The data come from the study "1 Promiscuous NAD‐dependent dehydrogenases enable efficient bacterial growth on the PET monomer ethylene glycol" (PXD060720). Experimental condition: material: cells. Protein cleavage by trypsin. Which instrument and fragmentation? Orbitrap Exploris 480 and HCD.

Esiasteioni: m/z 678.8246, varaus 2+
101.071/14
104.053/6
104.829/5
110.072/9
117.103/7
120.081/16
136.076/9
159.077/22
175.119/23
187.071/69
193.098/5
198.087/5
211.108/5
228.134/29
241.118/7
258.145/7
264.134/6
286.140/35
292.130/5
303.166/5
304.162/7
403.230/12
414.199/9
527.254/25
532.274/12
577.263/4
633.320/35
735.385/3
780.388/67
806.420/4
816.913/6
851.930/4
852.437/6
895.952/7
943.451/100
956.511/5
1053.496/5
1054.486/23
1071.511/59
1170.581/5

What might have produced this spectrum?
DAVQYFTEVER, 99%

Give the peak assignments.
Q immonium	101.071
F immonium	120.081
Y immonium	136.076
a2	159.077
y1	175.119
b2	187.071
int. VQ	228.134
a3	258.145
int. QY-CO	264.134
b3	286.140
int. QY	292.130
y2	304.162
y3	403.230
b4	414.199
y8-H2O^2+	527.254
y4	532.274
b5	577.263
y5	633.320
y6	780.388
y7	943.451
b9	1053.496
y8-NH3	1054.486
y8	1071.511
y9	1170.581